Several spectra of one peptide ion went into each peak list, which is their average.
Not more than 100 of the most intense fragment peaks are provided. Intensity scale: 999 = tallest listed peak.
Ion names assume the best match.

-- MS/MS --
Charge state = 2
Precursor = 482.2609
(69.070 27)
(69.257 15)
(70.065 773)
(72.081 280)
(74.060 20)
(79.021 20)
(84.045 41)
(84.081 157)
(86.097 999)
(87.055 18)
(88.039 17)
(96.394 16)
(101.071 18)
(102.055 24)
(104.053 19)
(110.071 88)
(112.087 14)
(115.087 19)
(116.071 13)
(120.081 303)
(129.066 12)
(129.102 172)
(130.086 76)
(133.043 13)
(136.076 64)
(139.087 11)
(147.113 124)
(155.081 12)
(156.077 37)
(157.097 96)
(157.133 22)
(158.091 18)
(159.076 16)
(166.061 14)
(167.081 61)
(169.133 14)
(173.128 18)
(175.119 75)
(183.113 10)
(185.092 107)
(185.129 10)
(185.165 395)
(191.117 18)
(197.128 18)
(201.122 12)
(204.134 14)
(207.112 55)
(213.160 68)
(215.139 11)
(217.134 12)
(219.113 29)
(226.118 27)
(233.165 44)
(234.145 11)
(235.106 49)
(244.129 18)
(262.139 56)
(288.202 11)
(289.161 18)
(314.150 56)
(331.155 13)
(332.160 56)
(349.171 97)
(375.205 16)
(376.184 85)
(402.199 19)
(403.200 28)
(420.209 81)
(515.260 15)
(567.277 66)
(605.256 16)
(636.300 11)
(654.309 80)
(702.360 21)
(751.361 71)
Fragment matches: [(147.113, "y1+ +K"), (262.139, "y2+ +D"), (349.171, "y3+ +S"), (420.209, "y4+ +A"), (567.277, "y5+ +F"), (654.309, "y6+ +S"), (751.361, "y7+ +P"), (376.184, "y7++"), (213.160, "b2+ +IV"), (129.102, "y1-H2O+"), (130.086, "y1-NH3+"), (244.129, "y2-H2O+"), (331.155, "y3-H2O+"), (402.199, "y4-H2O+"), (636.300, "y6-H2O+"), (185.165, "a2+"), (157.097, "internal PS-CO"), (159.076, "internal AS"), (167.081, "internal PS-H2O"), (169.133, "internal VP-CO"), (185.092, "internal PS"), (191.117, "internal FA-CO"), (197.128, "internal VP"), (207.112, "internal SF-CO"), (219.113, "internal FA"), (235.106, "internal SF"), (314.150, "internal PSF-H2O"), (332.160, "internal PSF"), (403.200, "internal PSFA"), (605.256, "internal PSFASD"), (70.065, "immonium P"), (72.081, "immonium V"), (84.081, "immonium K-NH3"), (86.097, "immonium L/I"), (88.039, "immonium D"), (120.081, "immonium F")]
Best candidate: IVPSFASDK (confidence 0.99)
Molecular formula: C44H70N10O14
Intensity explained: 84%
Order taken from the database: I1-V2

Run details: The sample analysed here came from Escherichia coli. Precursors were fragmented using HCD.